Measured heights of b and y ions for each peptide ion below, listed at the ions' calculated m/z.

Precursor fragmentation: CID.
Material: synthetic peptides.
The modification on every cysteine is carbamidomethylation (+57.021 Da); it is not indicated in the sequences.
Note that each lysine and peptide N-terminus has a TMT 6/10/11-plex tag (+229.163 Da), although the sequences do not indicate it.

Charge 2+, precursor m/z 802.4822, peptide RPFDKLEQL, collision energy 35
386.271|14 "b(1)"
487.790|2 "y(6)^2"
551.842|5 "b(5)^2"
608.384|8 "b(6)^2"
630.393|3 "b(3)"
672.906|35 "b(7)^2"
736.935|24 "b(8)^2"
745.419|100 "b(4)"
859.545|60 "y(5)"
974.572|3 "y(6)"
1218.693|26 "y(8)"
1344.804|2 "b(7)"

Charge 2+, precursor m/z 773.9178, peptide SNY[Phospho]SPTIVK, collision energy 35
317.202|12 "b(1)"
345.242|11 "y(4)^2"
376.276|100 "y(1)"
431.245|13 "b(2)"
475.344|82 "y(2)"
588.428|35 "y(3)"
674.275|19 "b(3)"
689.476|8 "y(4)"
761.307|12 "b(4)"
786.529|54 "y(5)"
858.360|2 "b(5)"
873.561|28 "y(6)"
959.407|9 "b(6)"
1072.491|19 "b(7)"
1116.590|8 "y(7)"
1171.560|57 "b(8)"
1230.633|11 "y(8)"

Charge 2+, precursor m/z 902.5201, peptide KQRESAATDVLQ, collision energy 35
579.853|2 "b(6)^2"
587.428|2 "b(1)"
615.372|2 "b(7)^2"
665.896|2 "b(8)^2"
715.487|5 "b(2)"
723.409|100 "b(9)^2"
772.943|19 "b(10)^2"
829.486|30 "b(11)^2"
871.588|3 "b(3)"
1000.630|2 "b(4)"
1445.811|2 "b(9)"

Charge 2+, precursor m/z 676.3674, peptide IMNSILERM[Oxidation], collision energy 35
343.254|25 "b(1)"
593.844|100 "b(8)^2"
788.454|25 "b(5)"
901.538|25 "b(6)"
1009.481|25 "y(8)"
1030.580|50 "b(7)"